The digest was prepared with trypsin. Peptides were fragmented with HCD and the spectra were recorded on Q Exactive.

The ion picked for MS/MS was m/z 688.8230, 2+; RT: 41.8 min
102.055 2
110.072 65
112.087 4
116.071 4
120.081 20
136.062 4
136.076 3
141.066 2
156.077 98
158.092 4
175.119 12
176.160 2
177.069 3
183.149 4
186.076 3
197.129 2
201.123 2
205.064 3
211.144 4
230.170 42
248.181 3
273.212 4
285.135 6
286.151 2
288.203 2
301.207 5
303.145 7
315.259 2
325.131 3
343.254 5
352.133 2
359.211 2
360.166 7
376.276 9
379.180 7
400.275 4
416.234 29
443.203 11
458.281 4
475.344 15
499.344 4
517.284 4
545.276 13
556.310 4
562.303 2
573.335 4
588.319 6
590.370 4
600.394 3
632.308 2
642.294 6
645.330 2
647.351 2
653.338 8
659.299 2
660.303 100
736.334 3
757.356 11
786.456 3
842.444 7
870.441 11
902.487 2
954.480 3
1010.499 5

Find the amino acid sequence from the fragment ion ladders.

Precursor at m/z 688.8230 and 2+, hence neutral mass 1375.631 Da.

With water plus a proton (19.018) as the starting point, the y ladder from the C-terminus reads:
y1 156.077: +137.059 = H
y2 303.145: +147.068 = F
y3 360.166: +57.021 = G
Gap from the last y ion to MH+: 1016.47 = a stretch that the mass alone does not identify

The b series is read from the N-terminus and starts from a proton (1.007):
b1 301.207: +300.200 = A with the terminal +229.16
b2 416.234: +115.027 = D
b3 545.276: +129.042 = E
b4 660.303: +115.027 = D
b5 757.356: +97.053 = P
b6 870.441: +113.085 = L/I

The complement of y 360.166 lies 147.04 from b 870.441: M(+15.99)

The peptide matched here is [TMT6plex]-ADEDPIM[Oxidation]GFH; its mass is calculated as 1375.628 Da. The ladders do not distinguish L from I.

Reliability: 0.99
Peak identities: 102.06 E immonium | 110.07 H immonium | 120.08 F immonium | 156.08 y1+ | 177.07 int M[Oxidation]G-CO | 183.15 int PI-CO | 205.06 int M[Oxidation]G | 211.14 int PI | 230.17 intact tag | 273.21 a1+ | 285.14 y2-H2O+ | 301.21 b1+ | 303.15 y2+ | 352.13 int M[Oxidation]GF | 360.17 y3+ | 416.23 b2+ | 443.20 y4-CH4SO+ | 517.28 a3+ | 545.28 b3+ | 632.31 a4+ | 642.29 b4-H2O+ | 653.34 y6-CH4SO+ | 660.30 b4+ | 757.36 b5+ | 842.44 a6+ | 870.44 b6+ | 1010.50 b8-CH4SO+